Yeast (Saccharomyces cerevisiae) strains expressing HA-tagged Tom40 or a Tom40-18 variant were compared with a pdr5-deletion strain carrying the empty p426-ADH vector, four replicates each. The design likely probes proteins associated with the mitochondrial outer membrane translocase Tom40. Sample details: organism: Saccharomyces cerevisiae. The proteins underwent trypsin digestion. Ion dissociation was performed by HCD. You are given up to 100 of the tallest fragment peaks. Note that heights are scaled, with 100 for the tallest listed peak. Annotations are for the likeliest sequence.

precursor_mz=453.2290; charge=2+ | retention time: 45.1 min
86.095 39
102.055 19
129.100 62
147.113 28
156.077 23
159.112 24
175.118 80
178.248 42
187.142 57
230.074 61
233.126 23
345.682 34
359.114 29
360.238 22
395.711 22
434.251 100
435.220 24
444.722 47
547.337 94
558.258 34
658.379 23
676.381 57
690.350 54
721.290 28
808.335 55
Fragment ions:
ion	m/z
y1 +R	175.118
y3 +MK	434.251
y4 +I	547.337
y5 +E	676.381
y6++ +N	395.711
b2 +DN	230.074
b3 +E	359.114
y5-H2O	658.379
precursor-NH3++	444.722
imm L/I	86.095
imm E	102.055
Possible peptides:
1. DNEIMKR | 99%
Precursor mass error: -0.2 ppm
Bond coverage: 5 of 6